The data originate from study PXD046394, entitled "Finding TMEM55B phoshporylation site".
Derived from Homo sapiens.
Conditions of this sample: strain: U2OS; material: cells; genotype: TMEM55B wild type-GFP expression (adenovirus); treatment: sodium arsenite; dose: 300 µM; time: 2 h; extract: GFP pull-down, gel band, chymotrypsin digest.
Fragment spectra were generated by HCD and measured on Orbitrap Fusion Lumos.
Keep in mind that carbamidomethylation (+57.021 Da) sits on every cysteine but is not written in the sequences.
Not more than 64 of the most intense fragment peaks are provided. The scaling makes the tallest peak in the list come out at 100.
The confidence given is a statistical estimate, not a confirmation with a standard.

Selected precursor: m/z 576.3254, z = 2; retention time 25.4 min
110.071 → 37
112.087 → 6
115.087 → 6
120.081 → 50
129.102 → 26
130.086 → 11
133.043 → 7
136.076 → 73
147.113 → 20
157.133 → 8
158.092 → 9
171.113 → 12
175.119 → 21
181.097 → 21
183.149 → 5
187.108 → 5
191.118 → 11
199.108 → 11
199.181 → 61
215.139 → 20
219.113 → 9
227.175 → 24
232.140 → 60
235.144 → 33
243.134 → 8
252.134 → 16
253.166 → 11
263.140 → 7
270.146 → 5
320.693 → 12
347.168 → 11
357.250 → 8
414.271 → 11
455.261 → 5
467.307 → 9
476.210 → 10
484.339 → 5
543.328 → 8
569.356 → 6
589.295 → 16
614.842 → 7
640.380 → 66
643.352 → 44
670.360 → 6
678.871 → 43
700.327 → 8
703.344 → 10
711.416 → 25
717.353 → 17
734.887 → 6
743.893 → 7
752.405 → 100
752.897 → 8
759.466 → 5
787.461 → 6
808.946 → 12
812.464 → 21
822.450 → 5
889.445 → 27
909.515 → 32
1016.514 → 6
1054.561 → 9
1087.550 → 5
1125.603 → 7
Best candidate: LEPTAPALSPR, probability 0.99
Modified residues: none; Calculated mass: 1150.6346 Da; Precursor error: +1.4 ppm; Bond coverage: 6 of 10; Source protein: LIM domain-containing protein ajuba (AJUBA, Q96IF1); Taxon: Homo sapiens; Observed mass: 1150.636 Da; Order not shown by the fragments: L1-E2, A7-P10
Fragment matches: 640.38 [y6], 909.52 [y9], 711.42 [y7], 175.12 [y1], 812.46 [y8], 215.14 [a2], 320.69 [y6^2+], 158.09 [y1-17], 543.33 [y5], 243.13 [b2], 112.09 [Imm-R-17], 455.26 [y9^2+]